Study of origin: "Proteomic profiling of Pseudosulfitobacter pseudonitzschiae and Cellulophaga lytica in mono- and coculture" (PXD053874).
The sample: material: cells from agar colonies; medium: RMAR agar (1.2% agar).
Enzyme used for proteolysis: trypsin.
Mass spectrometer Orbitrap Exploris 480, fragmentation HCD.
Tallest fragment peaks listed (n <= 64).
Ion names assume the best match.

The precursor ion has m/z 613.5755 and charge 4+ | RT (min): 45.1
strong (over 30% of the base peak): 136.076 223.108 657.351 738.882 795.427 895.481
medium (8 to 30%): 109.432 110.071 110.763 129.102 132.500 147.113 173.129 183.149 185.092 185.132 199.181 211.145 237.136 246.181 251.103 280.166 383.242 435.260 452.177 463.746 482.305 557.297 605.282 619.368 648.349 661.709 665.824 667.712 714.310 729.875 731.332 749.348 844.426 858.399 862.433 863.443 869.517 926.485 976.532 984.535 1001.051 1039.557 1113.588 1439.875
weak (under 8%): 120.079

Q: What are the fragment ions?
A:
m/z 147.113: y1
m/z 246.181: y2
m/z 383.242: y3
m/z 482.305: y4
m/z 619.368: y5
m/z 869.517: y7
m/z 435.260: y7(2+)
m/z 984.535: y8
m/z 1113.588: y9
m/z 557.297: y9(2+)
m/z 657.351: y11(2+)
m/z 738.882: y12(2+)
m/z 795.427: y13(2+)
m/z 895.481: y15(2+)
m/z 251.103: b2
m/z 452.177: b4
m/z 749.348: b7
m/z 862.433: b8
m/z 129.102: y1-18
m/z 648.349: y11-18(2+)
m/z 729.875: y12-18(2+)
m/z 731.332: b7-18
m/z 844.426: b8-18
m/z 223.108: a2
m/z 183.149: int PL-28
m/z 185.092: int SP
m/z 211.145: int PL
m/z 237.136: int HV
m/z 110.071: imm(H)
m/z 136.076: imm(Y)
m/z 863.443: b8+i

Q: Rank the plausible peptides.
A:
* SYNSPLSLIYSIEDHIHVHVK | 99%

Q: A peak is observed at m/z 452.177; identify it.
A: The annotation at m/z 452.177 is b4, which stands for the first 4 residues (SYNS), charge 1+.